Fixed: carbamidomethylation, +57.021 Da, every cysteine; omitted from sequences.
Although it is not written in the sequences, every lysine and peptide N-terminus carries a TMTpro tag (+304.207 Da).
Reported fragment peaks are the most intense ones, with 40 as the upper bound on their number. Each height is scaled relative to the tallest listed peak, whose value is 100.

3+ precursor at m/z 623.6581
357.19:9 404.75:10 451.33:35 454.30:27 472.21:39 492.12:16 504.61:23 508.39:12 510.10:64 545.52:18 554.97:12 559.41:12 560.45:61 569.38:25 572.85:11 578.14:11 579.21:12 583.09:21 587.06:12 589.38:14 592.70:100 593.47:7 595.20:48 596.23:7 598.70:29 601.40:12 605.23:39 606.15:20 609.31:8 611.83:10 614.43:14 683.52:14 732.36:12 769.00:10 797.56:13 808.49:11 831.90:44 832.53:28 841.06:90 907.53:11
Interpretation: GADFLVTEVENGGSLG (about even)
Neutral mass: 1867.952 Da
Assigned peaks:
357.19 9 ?
404.75 10 ?
451.33 35 ?
454.30 27 ?
472.21 39 ?
492.12 16 ?
504.61 23 ?
508.39 12 ?
510.10 64 ?
545.52 18 ?
554.97 12 ?
559.41 12 ?
560.45 61 ?
569.38 25 ?
572.85 11 ?
578.14 11 ?
579.21 12 ?
583.09 21 ?
587.06 12 ?
589.38 14 ?
592.70 100 ?
593.47 7 ?
595.20 48 ?
596.23 7 ?
598.70 29 ?
601.40 12 ?
605.23 39 ?
606.15 20 ?
609.31 8 ?
611.83 10 ?
614.43 14 ?
683.52 14 ?
732.36 12 y8
769.00 10 ?
797.56 13 ?
808.49 11 ?
831.90 44 ?
832.53 28 ?
841.06 90 ?
907.53 11 b6

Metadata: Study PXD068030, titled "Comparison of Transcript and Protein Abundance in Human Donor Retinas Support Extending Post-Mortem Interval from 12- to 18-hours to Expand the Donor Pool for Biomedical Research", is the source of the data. The sample derives from Homo sapiens. Recorded for this sample: material: retina (macular punch inferior to fovea); mixed in multiplex: post-mortem interval 12 h and 18 h, 7 donors; fraction: high pH fraction 20% acetonitrile. Enzyme: trypsin. The peptide ions were fragmented by CID; the mass spectrometer was Orbitrap Eclipse.